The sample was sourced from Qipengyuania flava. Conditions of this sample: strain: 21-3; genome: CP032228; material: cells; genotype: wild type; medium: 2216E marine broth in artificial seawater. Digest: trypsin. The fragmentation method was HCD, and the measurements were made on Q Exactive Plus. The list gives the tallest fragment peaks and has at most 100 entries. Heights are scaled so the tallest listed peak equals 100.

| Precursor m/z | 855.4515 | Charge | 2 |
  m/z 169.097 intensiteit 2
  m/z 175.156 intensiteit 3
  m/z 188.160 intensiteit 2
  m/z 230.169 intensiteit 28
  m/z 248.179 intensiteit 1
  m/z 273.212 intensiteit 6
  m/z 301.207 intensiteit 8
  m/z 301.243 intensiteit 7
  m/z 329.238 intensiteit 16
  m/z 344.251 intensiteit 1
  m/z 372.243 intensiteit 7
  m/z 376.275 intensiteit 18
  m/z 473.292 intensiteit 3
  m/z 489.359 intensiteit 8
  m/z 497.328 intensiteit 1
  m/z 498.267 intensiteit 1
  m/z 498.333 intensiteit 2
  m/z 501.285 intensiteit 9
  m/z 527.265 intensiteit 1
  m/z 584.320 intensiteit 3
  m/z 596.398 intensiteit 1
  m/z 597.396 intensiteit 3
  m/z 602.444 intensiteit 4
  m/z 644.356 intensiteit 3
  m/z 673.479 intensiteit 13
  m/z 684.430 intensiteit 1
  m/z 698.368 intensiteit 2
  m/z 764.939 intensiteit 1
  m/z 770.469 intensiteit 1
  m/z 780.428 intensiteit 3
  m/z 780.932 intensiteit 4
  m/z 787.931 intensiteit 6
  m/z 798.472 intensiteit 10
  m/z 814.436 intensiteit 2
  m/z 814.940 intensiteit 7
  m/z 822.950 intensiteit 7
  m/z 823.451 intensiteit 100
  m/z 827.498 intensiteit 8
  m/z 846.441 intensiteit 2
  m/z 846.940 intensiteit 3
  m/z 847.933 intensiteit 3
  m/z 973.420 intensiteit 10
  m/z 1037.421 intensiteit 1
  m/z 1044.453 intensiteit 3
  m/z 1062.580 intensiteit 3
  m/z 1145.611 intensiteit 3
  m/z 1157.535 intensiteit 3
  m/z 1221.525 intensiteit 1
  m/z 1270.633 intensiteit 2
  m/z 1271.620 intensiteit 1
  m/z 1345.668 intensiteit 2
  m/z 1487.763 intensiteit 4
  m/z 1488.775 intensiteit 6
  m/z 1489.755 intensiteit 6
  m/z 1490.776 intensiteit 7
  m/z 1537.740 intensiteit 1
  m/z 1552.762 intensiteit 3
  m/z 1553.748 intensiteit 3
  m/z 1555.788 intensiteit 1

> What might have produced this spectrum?
[+229.1629]-AAEM[+15.9949]NC[+57.0215]DALLK[+229.1629]
Confidence: very high, 99%
Alternatives: nothing close

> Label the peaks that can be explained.
y1 at 376.275, y2 at 489.359, y3 at 602.444, y4 at 673.479, y7 at 1062.580, b1 at 301.207, b2 at 372.243, b3 at 501.285, b7 at 1037.421, y8-CH4SO at 1145.611, b4-CH4SO at 584.320, b5-CH4SO at 698.368, b7-CH4SO at 973.420, b8-CH4SO at 1044.453, b10-CH4SO at 1270.633, a1 at 273.212, a2 at 344.251, a3 at 473.292, prec-CH4SO++ at 823.451, prec-H2O++ at 846.441, prec-NH3++ at 846.940, intact tag at 230.169

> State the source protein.
Uridylate kinase (pyrH, A0A3T1CHP2), residues 150 to 160.